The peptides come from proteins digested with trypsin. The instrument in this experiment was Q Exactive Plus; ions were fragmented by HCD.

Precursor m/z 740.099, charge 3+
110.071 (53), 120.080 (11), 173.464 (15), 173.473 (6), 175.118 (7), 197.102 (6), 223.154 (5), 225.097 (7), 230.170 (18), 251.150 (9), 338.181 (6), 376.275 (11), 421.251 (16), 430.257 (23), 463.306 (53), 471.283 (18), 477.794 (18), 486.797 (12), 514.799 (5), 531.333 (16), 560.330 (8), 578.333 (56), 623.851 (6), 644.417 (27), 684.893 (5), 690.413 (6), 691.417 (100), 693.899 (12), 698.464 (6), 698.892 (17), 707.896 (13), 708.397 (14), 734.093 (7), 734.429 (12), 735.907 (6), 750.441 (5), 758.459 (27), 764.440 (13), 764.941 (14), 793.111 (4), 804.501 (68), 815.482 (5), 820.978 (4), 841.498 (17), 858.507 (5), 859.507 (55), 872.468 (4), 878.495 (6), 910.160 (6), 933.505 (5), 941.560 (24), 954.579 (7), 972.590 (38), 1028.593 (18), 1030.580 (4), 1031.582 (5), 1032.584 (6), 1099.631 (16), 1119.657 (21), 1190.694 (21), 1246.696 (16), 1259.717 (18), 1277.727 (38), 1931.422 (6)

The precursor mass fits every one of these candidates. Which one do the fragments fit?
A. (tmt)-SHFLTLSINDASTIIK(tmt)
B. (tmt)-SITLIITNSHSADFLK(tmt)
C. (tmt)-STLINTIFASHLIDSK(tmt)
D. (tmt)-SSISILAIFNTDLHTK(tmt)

(tmt)-STLINTIFASHLIDSK(tmt), candidate C. Match counts for b and y ions: 1 for A, 5 for B, 24 for C and 1 for D.

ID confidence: 99%
Interpreted peaks:
y4: 691.417
y5: 804.501
y3: 578.333
b6: 859.507
y2: 463.306
immonium H: 110.071
b10: 1277.727
b7: 972.590
b4: 644.417
b5: 758.459
y6: 941.560
b9: 1190.694
b8: 1119.657
y6^2: 471.283
whole tag: 230.170
b10-H2O: 1259.717
y7: 1028.593
b11-H2O^2: 698.892
b6-H2O: 841.498
y9: 1246.696
b3: 531.333
y8: 1099.631
b12^2 isotope: 764.941
b11^2 isotope: 708.397
b11^2: 707.896
b12^2: 764.440
p-NH3^3: 734.429
immonium F: 120.080
y1: 376.275
int HL: 251.150
b7-H2O: 954.579
int SH: 225.097
p-H2O^3: 734.093
int SHL: 338.181
y9^2: 623.851
b14^2: 878.495
int SH-CO: 197.102
y7^2: 514.799
y2-H2O^2: 223.154
b13^2: 820.978